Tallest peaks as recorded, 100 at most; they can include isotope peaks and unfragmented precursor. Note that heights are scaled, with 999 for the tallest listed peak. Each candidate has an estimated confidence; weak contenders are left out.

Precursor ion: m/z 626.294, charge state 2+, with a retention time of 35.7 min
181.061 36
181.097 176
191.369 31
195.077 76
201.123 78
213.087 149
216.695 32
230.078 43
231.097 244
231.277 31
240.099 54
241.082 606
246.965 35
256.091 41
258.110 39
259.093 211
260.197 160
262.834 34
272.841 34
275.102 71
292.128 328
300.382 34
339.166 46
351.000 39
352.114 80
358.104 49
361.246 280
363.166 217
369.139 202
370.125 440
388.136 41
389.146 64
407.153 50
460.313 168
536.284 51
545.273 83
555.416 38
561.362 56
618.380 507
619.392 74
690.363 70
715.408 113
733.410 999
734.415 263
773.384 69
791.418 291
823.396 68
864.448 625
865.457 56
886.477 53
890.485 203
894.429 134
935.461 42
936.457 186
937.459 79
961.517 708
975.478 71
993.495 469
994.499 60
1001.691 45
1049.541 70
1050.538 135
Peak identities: internal-TV 201.123 | a2 231.097 | b2-H2O 241.082 | b2 259.093 | y2 260.197 | y3 361.246 | b3-H2O 370.125 | b3 388.136 | y4 460.313 | y5 561.362 | y6 618.380 | y7-H2O 715.408 | y7 733.410 | y7 isotope 734.415 | y8 864.448 | y8 isotope 865.457 | y9-H2O 975.478 | y9 993.495 | y9 isotope 994.499
First choice: EEQ[Deamidated]MDGTVTLK
Reliability: firm
Theoretical neutral mass: 1250.5700 Da; Share of listed intensity explained: 55%; Source protein: DNA damage-binding protein 1 (DDB1, Q16531); Position in protein: 288-298; Species: Homo sapiens; Observed mass: 1250.573 Da

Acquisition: Sampled organism(s): Homo sapiens. Sample conditions: run type: fraction series; material: cell lysate tryptic digest; method: 2D SCX-RP UHPLC-MS/MS, short gradients; fraction: SCX 5 mM salt step. enzyme=trypsin. Peptide fragmentation: HCD.